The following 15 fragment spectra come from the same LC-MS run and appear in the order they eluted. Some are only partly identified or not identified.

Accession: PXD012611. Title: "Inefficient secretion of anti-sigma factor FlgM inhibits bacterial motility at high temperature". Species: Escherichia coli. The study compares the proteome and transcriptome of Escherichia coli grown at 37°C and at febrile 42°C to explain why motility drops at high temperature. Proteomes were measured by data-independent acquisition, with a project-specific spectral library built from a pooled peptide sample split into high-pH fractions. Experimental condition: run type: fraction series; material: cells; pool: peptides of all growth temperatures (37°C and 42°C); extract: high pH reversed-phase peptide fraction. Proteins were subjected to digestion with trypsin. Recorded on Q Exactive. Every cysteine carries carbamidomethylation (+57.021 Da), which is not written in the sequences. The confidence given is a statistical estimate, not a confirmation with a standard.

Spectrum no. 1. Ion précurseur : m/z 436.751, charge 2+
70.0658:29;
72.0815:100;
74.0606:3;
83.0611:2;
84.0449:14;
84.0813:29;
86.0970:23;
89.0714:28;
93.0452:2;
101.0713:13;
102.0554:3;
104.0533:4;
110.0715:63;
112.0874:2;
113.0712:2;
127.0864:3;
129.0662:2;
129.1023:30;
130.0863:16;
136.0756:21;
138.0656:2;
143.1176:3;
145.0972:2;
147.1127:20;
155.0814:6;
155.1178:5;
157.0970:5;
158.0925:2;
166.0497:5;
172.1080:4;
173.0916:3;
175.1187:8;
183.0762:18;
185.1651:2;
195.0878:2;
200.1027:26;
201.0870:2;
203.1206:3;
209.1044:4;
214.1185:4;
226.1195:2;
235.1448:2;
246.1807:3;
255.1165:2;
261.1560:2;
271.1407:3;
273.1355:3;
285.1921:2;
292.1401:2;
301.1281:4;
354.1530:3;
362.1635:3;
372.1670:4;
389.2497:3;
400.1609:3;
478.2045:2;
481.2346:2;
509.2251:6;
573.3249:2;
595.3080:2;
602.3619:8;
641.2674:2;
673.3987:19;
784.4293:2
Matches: {"AQAGGVLTR": "80%", "AQALGKER": "15%"}
Another sequence also explains some of the peaks.
Identified fragments (best match): 175.1187 y1+ +R; 389.2497 y3+ +LT; 602.3619 y6+ +GGV; 673.3987 y7+ +A; 200.1027 b2+ +AQ; 271.1407 b3+ +A; 158.0925 y1-NH3+; 784.4293 y8-NH3+; 183.0762 b2-NH3+; 172.1080 a2+; 214.1185 int(GGV); 72.0815 imm. V; 74.0606 imm. T; 84.0449 imm. Q-NH3; 86.0970 imm. L/I; 101.0713 imm. Q; 112.0874 imm. R-NH3

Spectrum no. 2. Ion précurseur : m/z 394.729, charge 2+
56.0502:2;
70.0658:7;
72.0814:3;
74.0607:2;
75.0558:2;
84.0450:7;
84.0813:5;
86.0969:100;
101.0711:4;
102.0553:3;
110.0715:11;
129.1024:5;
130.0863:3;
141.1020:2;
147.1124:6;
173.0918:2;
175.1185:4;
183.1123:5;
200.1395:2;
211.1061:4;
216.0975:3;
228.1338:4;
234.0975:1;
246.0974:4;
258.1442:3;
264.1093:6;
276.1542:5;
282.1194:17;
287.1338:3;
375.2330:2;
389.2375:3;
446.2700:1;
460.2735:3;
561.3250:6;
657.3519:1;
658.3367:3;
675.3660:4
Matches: {"LNTALEK": "99%"}
Mods: none
Bonds covered: 6 of 6
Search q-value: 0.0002
Identified fragments: 147.1124 y1+ +K; 276.1542 y2+ +E; 389.2375 y3+ +L; 460.2735 y4+ +A; 561.3250 y5+ +T; 675.3660 y6+ +N; 228.1338 b2+ +LN; 129.1024 y1-H2O+; 130.0863 y1-NH3+; 258.1442 y2-H2O+; 657.3519 y6-H2O+; 658.3367 y6-NH3+; 211.1061 b2-NH3+; 200.1395 a2+; 173.0918 int(TA); 216.0975 int(NT); 287.1338 int(NTA); 74.0607 imm. T; 84.0450 imm. E-H2O; 84.0813 imm. K-NH3; 86.0969 imm. L/I; 102.0553 imm. E

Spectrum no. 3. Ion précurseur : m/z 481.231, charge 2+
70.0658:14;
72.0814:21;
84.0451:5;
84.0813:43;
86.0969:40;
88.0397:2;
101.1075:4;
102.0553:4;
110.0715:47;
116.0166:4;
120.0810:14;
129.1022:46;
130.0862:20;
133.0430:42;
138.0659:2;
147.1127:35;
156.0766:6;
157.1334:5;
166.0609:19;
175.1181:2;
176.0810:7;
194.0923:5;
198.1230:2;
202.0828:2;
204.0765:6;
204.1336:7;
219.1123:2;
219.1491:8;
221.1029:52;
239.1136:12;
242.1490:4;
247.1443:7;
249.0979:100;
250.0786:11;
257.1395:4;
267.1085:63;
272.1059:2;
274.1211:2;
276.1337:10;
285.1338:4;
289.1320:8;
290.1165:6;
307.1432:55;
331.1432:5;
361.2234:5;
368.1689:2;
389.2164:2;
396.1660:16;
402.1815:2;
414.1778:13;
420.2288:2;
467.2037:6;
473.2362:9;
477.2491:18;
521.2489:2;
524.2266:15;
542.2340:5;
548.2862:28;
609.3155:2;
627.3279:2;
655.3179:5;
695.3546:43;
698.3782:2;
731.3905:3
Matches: {"EHFAGLCK": "99%"}
Mods: only the fixed ones
Bonds covered: 6 of 7
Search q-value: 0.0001
Identified fragments: 147.1127 y1+ +K; 307.1432 y2+ +C; 420.2288 y3+ +L; 477.2491 y4+ +G; 548.2862 y5+ +A; 695.3546 y6+ +F; 267.1085 b2+ +EH; 414.1778 b3+ +F; 542.2340 b5+ +AG; 655.3179 b6+ +L; 129.1022 y1-H2O+; 130.0862 y1-NH3+; 289.1320 y2-H2O+; 290.1165 y2-NH3+; 249.0979 b2-H2O+; 396.1660 b3-H2O+; 467.2037 b4-H2O+; 524.2266 b5-H2O+; 102.0553 a1+; 239.1136 a2+; 627.3279 a6+; 219.1123 int(FA); 242.1490 int(AGL); 257.1395 int(HF-CO); 274.1211 int(LC); 276.1337 int(FAG); 285.1338 int(HF); 331.1432 int(GLC); 389.2164 int(FAGL); 402.1815 int(AGLC); 84.0451 imm. E-H2O; 84.0813 imm. K-NH3; 86.0969 imm. L/I; 101.1075 imm. K; 110.0715 imm. H; 120.0810 imm. F; 133.0430 imm. C(cam)

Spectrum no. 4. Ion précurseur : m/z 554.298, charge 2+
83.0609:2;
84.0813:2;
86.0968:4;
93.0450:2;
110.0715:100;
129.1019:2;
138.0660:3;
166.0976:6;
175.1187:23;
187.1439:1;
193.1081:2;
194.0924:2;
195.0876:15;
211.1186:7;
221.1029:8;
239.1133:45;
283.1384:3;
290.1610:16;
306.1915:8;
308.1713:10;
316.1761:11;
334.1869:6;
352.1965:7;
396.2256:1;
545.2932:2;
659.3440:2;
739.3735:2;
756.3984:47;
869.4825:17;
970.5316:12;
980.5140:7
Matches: {"HTIPANIADR": "99%"}
Mods: none
Bonds covered: 5 of 9
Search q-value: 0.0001
Identified fragments: 175.1187 y1+ +R; 659.3440 y6+; 756.3984 y7+ +P; 869.4825 y8+ +I; 970.5316 y9+ +T; 239.1133 b2+ +HT; 352.1965 b3+ +I; 739.3735 y7-NH3+; 221.1029 b2-H2O+; 334.1869 b3-H2O+; 211.1186 a2+; 545.2932 precursor-H2O++; 283.1384 int(PAN); 396.2256 int(IPAN); 86.0968 imm. L/I; 110.0715 imm. H

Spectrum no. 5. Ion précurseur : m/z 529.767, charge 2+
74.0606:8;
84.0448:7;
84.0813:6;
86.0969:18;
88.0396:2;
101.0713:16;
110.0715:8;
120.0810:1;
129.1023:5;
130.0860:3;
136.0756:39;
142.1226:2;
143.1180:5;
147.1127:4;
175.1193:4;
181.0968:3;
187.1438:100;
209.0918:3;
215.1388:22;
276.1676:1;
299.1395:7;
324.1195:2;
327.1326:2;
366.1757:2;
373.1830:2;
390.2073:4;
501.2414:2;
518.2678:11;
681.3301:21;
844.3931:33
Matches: {"TLYYQNTR": "99%"}
Mods: none
Bonds covered: 6 of 7
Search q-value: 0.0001
Identified fragments: 175.1193 y1+ +R; 276.1676 y2+ +T; 390.2073 y3+ +N; 518.2678 y4+ +Q; 681.3301 y5+ +Y; 844.3931 y6+ +Y; 215.1388 b2+ +TL; 373.1830 y3-NH3+; 501.2414 y4-NH3+; 74.0606 a1+; 187.1438 a2+; 299.1395 int(YY-CO); 327.1326 int(YY); 84.0448 imm. Q-NH3; 86.0969 imm. L/I; 101.0713 imm. Q; 136.0756 imm. Y

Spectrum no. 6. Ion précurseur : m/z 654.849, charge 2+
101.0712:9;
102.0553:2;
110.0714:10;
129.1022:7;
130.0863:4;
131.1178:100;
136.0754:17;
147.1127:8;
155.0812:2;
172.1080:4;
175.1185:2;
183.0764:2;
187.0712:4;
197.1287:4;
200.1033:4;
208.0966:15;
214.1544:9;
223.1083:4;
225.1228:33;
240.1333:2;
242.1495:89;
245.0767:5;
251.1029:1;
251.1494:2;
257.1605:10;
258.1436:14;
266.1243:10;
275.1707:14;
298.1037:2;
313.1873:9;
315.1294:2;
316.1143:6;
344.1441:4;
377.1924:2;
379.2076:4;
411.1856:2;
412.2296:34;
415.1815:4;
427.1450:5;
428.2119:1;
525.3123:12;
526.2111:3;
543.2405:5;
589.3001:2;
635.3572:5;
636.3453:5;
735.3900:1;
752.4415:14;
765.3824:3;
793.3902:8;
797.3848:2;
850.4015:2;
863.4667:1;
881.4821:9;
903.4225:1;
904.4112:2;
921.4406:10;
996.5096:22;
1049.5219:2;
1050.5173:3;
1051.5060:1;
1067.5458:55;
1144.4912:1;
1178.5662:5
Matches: {"LQADEVQLHQK": "99%"}
Mods: none
Bonds covered: 8 of 10
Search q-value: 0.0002
Identified fragments: 147.1127 y1+ +K; 275.1707 y2+ +Q; 412.2296 y3+ +H; 525.3123 y4+ +L; 752.4415 y6+ +VQ; 881.4821 y7+ +E; 996.5096 y8+ +D; 1067.5458 y9+ +A; 242.1495 b2+ +LQ; 313.1873 b3+ +A; 428.2119 b4+ +D; 129.1022 y1-H2O+; 130.0863 y1-NH3+; 257.1605 y2-H2O+; 258.1436 y2-NH3+; 636.3453 y5-NH3+; 863.4667 y7-H2O+; 1050.5173 y9-NH3+; 589.3001 y10-H2O++; 225.1228 b2-NH3+; 411.1856 b4-NH3+; 214.1544 a2+; 172.1080 int(QA-CO); 187.0712 int(AD); 200.1033 int(QA); 245.0767 int(DE); 251.1494 int(LH); 266.1243 int(HQ); 298.1037 int(ADE-H2O); 315.1294 int(QAD); 316.1143 int(ADE); 344.1441 int(DEV); 379.2076 int(QLH); 415.1815 int(ADEV); 101.0712 imm. Q; 102.0553 imm. E; 110.0714 imm. H

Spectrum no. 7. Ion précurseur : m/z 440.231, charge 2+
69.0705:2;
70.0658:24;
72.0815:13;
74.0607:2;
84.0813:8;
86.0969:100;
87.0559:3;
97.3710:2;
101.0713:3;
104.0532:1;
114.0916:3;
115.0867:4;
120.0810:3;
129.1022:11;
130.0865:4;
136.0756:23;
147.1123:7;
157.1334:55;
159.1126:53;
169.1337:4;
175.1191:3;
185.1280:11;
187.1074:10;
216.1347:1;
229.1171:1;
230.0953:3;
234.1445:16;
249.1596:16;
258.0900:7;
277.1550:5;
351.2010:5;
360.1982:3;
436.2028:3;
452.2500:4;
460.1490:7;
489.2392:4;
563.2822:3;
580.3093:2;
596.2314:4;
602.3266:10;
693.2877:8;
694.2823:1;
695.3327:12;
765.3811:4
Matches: {"ALDQTGFK": "99%"}
Mods: none
Bonds covered: 5 of 7
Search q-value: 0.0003
Identified fragments: 147.1123 y1+ +K; 351.2010 y3+ +GF; 452.2500 y4+ +T; 580.3093 y5+ +Q; 695.3327 y6+ +D; 185.1280 b2+ +AL; 129.1022 y1-H2O+; 130.0865 y1-NH3+; 277.1550 y2-NH3+; 563.2822 y5-NH3+; 157.1334 a2+; 229.1171 int(LD); 74.0607 imm. T; 84.0813 imm. K-NH3; 86.0969 imm. L/I; 101.0713 imm. Q; 120.0810 imm. F

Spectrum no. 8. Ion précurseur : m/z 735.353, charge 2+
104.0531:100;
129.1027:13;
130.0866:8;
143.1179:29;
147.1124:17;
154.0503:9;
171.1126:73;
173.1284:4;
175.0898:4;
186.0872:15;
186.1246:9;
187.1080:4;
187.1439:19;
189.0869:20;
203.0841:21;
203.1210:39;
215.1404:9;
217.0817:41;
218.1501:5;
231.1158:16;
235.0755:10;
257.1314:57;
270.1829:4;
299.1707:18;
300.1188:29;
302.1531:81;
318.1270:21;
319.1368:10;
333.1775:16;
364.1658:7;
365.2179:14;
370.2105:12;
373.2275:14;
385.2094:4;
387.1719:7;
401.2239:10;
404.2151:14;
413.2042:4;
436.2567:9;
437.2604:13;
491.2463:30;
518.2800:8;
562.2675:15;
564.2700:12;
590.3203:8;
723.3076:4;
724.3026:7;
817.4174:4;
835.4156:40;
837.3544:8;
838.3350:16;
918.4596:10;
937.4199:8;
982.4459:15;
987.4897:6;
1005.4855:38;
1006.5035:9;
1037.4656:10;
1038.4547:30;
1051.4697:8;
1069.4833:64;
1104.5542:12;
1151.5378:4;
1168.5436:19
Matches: {"VAMVSM(+15.99)TGSVSAGEK": "99%"}
Mods: oxidation on M6
Bonds covered: 10 of 14
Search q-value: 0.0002
Identified fragments: 147.1124 y1+ +K; 333.1775 y3+ +GE; 404.2151 y4+ +A; 491.2463 y5+ +S; 590.3203 y6+ +V; 835.4156 y9+ +TGS; 982.4459 y10+ +M(+15.99); 1069.4833 y11+ +S; 1168.5436 y12+ +V; 171.1126 b2+ +VA; 302.1531 b3+ +M; 401.2239 b4+ +V; 129.1027 y1-H2O+; 130.0866 y1-NH3+; 817.4174 y9-H2O+; 1005.4855 y11-CH4SO+; 1051.4697 y11-H2O+; 1104.5542 y12-CH4SO+; 1151.5378 y12-NH3+; 143.1179 a2+; 373.2275 a4+; 175.0898 int(AM-CO); 187.1080 int(VS); 203.0841 int(AM); 203.1210 int(MV-CO); 231.1158 int(MV); 235.0755 int(SM(+15.99)); 104.0531 imm. M

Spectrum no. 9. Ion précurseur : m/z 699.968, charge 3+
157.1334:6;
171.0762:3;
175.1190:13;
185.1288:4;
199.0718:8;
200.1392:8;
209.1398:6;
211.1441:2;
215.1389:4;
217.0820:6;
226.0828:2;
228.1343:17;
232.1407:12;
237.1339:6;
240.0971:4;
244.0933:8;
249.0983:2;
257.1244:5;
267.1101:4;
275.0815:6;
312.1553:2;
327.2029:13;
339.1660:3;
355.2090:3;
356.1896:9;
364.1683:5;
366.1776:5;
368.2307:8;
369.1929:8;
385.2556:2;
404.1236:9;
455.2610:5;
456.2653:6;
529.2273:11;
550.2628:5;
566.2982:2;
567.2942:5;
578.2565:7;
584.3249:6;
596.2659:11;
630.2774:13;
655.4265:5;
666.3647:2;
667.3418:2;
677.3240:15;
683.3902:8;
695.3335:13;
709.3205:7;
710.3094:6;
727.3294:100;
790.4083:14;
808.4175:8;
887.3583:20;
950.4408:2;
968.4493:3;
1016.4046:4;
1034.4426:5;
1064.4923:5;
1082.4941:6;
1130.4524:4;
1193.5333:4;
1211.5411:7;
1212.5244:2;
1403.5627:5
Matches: {"ESIEHVLCNECPTCHGR": "99%"}
Mods: only the fixed ones
Bonds covered: 12 of 16
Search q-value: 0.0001
Identified fragments: 175.1190 y1+ +R; 232.1407 y2+ +G; 529.2273 y4+ +CH; 630.2774 y5+ +T; 727.3294 y6+ +P; 364.1683 y6++; 887.3583 y7+ +C; 1016.4046 y8+ +E; 1130.4524 y9+ +N; 1403.5627 y11+ +LC; 217.0820 b2+ +ES; 596.2659 b5+ +IEH; 695.3335 b6+ +V; 808.4175 b7+ +L; 968.4493 b8+ +C; 1082.4941 b9+ +N; 1211.5411 b10+ +E; 709.3205 y6-H2O+; 710.3094 y6-NH3+; 199.0718 b2-H2O+; 312.1553 b3-H2O+; 578.2565 b5-H2O+; 677.3240 b6-H2O+; 339.1660 b6-H2O++; 790.4083 b7-H2O+; 950.4408 b8-H2O+; 1064.4923 b9-H2O+; 1193.5333 b10-H2O+; 667.3418 a6+; 209.1398 int(HV-CO); 226.0828 int(NE-H2O); 237.1339 int(HV); 244.0933 int(NE); 249.0983 int(EH-H2O); 267.1101 int(EH); 275.0815 int(CN); 366.1776 int(EHV); 404.1236 int(CNE)

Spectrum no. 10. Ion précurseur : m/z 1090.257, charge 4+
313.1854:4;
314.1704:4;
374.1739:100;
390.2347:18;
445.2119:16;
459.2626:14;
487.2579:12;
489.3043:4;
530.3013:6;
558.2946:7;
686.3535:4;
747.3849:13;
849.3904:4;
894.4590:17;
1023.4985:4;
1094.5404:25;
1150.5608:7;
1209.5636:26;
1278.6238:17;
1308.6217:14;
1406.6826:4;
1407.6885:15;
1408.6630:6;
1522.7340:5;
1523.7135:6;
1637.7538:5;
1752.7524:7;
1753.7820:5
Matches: {"LMEIAQQQHAQQQTAGADASANNAKDDDVVDAEFEEVKDK": "90%"}
Mods: none
Bonds covered: 18 of 39
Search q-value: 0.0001
Identified fragments: 390.2347 y3+ +KDK; 489.3043 y4+ +V; 747.3849 y6+ +EE; 894.4590 y7+ +F; 1023.4985 y8+ +E; 1094.5404 y9+ +A; 1209.5636 y10+ +D; 1308.6217 y11+ +V; 1407.6885 y12+ +V; 1522.7340 y13+ +D; 1637.7538 y14+ +D; 374.1739 b3+ +LME; 487.2579 b4+ +I; 558.2946 b5+ +A; 686.3535 b6+ +Q; 1150.5608 b10+; 1278.6238 b11+ +Q; 1406.6826 b12+ +Q; 459.2626 a4+; 530.3013 a5+; 313.1854 int(IAQ); 314.1704 int(EIA); 445.2119 int(MEIA)

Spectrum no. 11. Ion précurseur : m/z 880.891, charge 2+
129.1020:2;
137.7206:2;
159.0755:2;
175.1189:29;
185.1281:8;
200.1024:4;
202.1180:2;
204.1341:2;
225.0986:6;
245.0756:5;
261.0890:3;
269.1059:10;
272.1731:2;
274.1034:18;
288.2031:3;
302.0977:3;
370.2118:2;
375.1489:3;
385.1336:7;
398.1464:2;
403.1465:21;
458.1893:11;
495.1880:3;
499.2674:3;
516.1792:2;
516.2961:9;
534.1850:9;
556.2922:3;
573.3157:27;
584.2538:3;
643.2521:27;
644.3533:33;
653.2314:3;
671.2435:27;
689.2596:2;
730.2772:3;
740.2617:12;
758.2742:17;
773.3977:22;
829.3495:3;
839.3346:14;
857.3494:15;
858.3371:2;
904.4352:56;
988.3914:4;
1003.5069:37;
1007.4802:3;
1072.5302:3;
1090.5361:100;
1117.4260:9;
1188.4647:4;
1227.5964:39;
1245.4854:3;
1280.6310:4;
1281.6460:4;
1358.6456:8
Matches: {"TGDEMHSVMEAGPMLR": "99%"}
Mods: none
Bonds covered: 13 of 15
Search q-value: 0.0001
Identified fragments: 175.1189 y1+ +R; 288.2031 y2+ +L; 516.2961 y4+ +PM; 573.3157 y5+ +G; 644.3533 y6+ +A; 773.3977 y7+ +E; 904.4352 y8+ +M; 1003.5069 y9+ +V; 1090.5361 y10+ +S; 1227.5964 y11+ +H; 1358.6456 y12+ +M; 159.0755 b2+ +TG; 274.1034 b3+ +D; 403.1465 b4+ +E; 534.1850 b5+ +M; 671.2435 b6+ +H; 758.2742 b7+ +S; 857.3494 b8+ +V; 988.3914 b9+ +M; 1117.4260 b10+ +E; 1188.4647 b11+ +A; 1245.4854 b12+ +G; 499.2674 y4-NH3+; 556.2922 y5-NH3+; 1072.5302 y10-H2O+; 385.1336 b4-H2O+; 516.1792 b5-H2O+; 653.2314 b6-H2O+; 740.2617 b7-H2O+; 839.3346 b8-H2O+; 375.1489 a4+; 643.2521 a6+; 730.2772 a7+; 829.3495 a8+; 225.0986 int(HS); 245.0756 int(DE); 261.0890 int(EM); 269.1059 int(MH); 302.0977 int(GDE); 398.1464 int(EMH)

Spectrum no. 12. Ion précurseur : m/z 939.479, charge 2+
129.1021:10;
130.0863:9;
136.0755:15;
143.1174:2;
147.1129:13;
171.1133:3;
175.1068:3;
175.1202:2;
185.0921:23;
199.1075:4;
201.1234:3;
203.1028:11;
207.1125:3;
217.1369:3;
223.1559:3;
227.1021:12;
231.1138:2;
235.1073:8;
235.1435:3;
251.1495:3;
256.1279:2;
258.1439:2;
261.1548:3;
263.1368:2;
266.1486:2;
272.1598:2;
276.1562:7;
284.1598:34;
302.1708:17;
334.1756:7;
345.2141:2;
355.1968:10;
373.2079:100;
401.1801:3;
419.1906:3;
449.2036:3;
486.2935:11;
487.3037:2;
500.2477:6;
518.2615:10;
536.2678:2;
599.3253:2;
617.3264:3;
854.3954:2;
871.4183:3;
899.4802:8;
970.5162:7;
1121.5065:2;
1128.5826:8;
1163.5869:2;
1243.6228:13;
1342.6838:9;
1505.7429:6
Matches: {"TTVAYVDGTAGNIEIPEK": "99%"}
Mods: none
Bonds covered: 12 of 17
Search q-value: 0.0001
Identified fragments: 147.1129 y1+ +K; 276.1562 y2+ +E; 486.2935 y4+ +IP; 899.4802 y8+; 970.5162 y9+ +A; 1128.5826 y11+ +GT; 1243.6228 y12+ +D; 1342.6838 y13+ +V; 203.1028 b2+ +TT; 302.1708 b3+ +V; 373.2079 b4+ +A; 536.2678 b5+ +Y; 1505.7429 b15+; 129.1021 y1-H2O+; 130.0863 y1-NH3+; 258.1439 y2-H2O+; 185.0921 b2-H2O+; 284.1598 b3-H2O+; 355.1968 b4-H2O+; 518.2615 b5-H2O+; 617.3264 b6-H2O+; 175.1068 a2+; 345.2141 a4+; 143.1174 int(VA-CO); 171.1133 int(VA); 199.1075 int(PE-CO); 201.1234 int(TV); 207.1125 int(AY-CO); 227.1021 int(PE); 235.1073 int(AY); 235.1435 int(YV-CO); 263.1368 int(YV); 272.1598 int(TVA); 334.1756 int(VAY); 449.2036 int(AYVD); 136.0755 imm. Y

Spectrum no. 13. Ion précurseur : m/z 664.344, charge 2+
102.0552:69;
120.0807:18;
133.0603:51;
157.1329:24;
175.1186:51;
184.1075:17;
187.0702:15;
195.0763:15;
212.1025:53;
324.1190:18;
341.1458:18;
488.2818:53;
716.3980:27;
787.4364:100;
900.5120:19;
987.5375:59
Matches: {"NPESLALDAIER": "99%"}
Mods: none
Bonds covered: 7 of 11
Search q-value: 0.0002
Identified fragments: 175.1186 y1+ +R; 488.2818 y4+ +AIE; 716.3980 y6+ +LD; 787.4364 y7+ +A; 900.5120 y8+ +L; 987.5375 y9+ +S; 212.1025 b2+ +NP; 341.1458 b3+ +E; 195.0763 b2-NH3+; 324.1190 b3-NH3+; 184.1075 a2+; 187.0702 int(DA); 102.0552 imm. E

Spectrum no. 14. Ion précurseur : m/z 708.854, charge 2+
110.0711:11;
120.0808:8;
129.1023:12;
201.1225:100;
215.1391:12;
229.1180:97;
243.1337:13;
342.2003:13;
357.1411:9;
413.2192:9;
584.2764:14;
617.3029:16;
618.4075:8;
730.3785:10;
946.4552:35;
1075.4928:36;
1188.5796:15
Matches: {"DLIESELFGHEK": "99%"}
Mods: none
Bonds covered: 6 of 11
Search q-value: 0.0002
Identified fragments: 413.2192 y3+ +HEK; 617.3029 y5+ +FG; 730.3785 y6+ +L; 946.4552 y8+ +SE; 1075.4928 y9+ +E; 1188.5796 y10+ +I; 229.1180 b2+ +DL; 342.2003 b3+ +I; 129.1023 y1-H2O+; 201.1225 a2+; 215.1391 int(IE-CO); 243.1337 int(IE); 110.0711 imm. H; 120.0808 imm. F

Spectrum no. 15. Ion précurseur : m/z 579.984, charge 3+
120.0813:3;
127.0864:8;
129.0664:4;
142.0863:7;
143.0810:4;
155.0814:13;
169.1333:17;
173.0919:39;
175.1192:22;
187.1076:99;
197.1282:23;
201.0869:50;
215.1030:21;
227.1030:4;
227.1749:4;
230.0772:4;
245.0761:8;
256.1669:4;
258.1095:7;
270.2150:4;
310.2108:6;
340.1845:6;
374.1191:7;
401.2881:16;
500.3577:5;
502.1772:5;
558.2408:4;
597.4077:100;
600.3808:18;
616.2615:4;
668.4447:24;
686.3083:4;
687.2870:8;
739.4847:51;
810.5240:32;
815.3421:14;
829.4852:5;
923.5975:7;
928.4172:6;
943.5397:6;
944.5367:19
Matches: {"AEIDEEQLAAAPVIIR": "99%"}
Mods: none
Bonds covered: 11 of 15
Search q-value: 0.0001
Identified fragments: 175.1192 y1+ +R; 401.2881 y3+ +II; 500.3577 y4+ +V; 597.4077 y5+ +P; 668.4447 y6+ +A; 739.4847 y7+ +A; 810.5240 y8+ +A; 923.5975 y9+ +L; 201.0869 b2+ +AE; 558.2408 b5+ +IDE; 687.2870 b6+ +E; 815.3421 b7+ +Q; 928.4172 b8+ +L; 173.0919 a2+; 143.0810 int(AA); 169.1333 int(PV-CO); 197.1282 int(PV); 227.1749 int(II); 245.0761 int(DE); 256.1669 int(LAA); 258.1095 int(EQ); 310.2108 int(PVI); 374.1191 int(DEE); 502.1772 int(DEEQ)